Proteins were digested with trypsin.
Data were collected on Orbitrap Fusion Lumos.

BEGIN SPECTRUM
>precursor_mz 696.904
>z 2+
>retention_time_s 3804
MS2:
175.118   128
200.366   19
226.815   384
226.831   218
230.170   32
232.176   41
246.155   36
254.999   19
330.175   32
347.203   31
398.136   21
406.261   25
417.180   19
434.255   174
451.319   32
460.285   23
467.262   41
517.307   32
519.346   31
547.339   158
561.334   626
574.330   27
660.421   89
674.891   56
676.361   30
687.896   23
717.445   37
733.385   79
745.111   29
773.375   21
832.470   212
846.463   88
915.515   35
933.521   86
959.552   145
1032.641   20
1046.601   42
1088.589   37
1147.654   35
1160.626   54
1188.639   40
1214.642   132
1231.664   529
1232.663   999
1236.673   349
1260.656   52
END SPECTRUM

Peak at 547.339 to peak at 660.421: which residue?
The gap is 113.082, which matches leucine or isoleucine (L/I), residue mass 113.084.

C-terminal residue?
Arginine (R).

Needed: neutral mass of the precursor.
The value is 1391.793 Da, the product of (m/z − 1.00728) and 2.

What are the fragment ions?
175.118: y1
246.155: y2
347.203: y3
460.285: y4
561.334: y5
676.361: y6
733.385: y7
846.463: y8
959.552: y9
434.255: b1
547.339: b2
660.421: b3
717.445: b4
832.470: b5
933.521: b6
1046.601: b7
1147.654: b8
330.175: y3-NH3
915.515: b6-H2O
406.261: a1
519.346: a2
687.896: parent-H2O^2+

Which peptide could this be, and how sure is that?
(tmtpro)-ELIGDTLTAR
Chance of being right: 99%